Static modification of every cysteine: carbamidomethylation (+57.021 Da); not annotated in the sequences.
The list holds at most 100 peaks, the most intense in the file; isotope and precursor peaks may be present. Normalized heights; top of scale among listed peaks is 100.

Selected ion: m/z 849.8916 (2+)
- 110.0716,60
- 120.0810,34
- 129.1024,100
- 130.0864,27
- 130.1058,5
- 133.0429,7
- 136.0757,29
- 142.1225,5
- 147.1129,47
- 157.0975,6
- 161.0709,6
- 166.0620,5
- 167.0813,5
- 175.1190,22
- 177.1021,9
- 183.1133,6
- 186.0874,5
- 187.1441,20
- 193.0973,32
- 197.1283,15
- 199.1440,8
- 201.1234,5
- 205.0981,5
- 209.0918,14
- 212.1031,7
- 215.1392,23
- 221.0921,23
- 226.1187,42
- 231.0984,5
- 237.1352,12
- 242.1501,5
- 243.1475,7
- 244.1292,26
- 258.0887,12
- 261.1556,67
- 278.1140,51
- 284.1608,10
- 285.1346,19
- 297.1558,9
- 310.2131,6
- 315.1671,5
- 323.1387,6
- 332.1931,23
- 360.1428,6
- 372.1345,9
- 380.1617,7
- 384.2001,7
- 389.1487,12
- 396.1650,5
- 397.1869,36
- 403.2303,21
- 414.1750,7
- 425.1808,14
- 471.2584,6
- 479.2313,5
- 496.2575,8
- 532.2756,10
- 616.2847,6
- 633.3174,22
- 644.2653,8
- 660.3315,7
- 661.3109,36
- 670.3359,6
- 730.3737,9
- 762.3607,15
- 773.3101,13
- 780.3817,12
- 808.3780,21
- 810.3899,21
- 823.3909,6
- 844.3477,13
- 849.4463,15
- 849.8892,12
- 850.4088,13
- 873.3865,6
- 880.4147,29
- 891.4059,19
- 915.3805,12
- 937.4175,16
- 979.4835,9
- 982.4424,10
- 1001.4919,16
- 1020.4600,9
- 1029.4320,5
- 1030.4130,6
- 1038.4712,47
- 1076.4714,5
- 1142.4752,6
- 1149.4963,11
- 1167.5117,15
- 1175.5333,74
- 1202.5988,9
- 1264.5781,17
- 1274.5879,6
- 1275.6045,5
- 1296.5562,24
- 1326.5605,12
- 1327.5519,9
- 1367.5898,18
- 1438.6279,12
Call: GYGFVHFETEEAANK
Est. probability: 99%
Alternatives: none close
Formula: C77H107N19O25 | Theoretical neutral mass: 1697.7686 Da | Share of listed intensity explained: 65% | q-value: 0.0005 | Measured neutral mass: 1697.769 Da | Residues whose order the peaks leave open: G1-Y2
Ion assignments: immonium H 110.0716 | immonium F 120.0810 | y_1-H2O 129.1024 | y_1-NH3 130.0864 | y_1-H2O M+1 130.1058 | immonium Y 136.0757 | y_1 147.1129 | int GF-CO 177.1021 | int AN 186.0874 | a_2 193.0973 | int GF 205.0981 | b_2 221.0921 | int ET 231.0984 | int VH 237.1352 | y_2-H2O 243.1475 | y_2-NH3 244.1292 | y_2 261.1556 | b_3 278.1140 | int HF 285.1346 | y_3-NH3 315.1671 | y_3 332.1931 | int ETE 360.1428 | int FVH 384.2001 | int HFE-H2O 396.1650 | a_4 397.1869 | y_4 403.2303 | int HFE 414.1750 | b_4 425.1808 | y_5 532.2756 | a_6 633.3174 | b_6 661.3109 | y_7 762.3607 | a_7 780.3817 | b_7 808.3780 | parent++ 849.8892 | y_8 891.4059 | b_8 937.4175 | b_9-H2O 1020.4600 | b_9 1038.4712 | b_10-H2O 1149.4963 | b_10 1167.5117 | y_10 1175.5333 | b_11 1296.5562 | b_12 1367.5898 | b_13 1438.6279

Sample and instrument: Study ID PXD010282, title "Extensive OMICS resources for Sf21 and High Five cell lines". The study's record names Spodoptera frugiperda and Trichoplusia ni. Conditions of this sample: strain: Sf21; material: cells; extract: tryptic peptides, high pH reversed-phase prefractionated; method: MaxQuant Andromeda peak list, HCD FTMS. Proteolysis: trypsin. Fragment m/z values are singly charged equivalents where a charge could be assigned, and as recorded otherwise.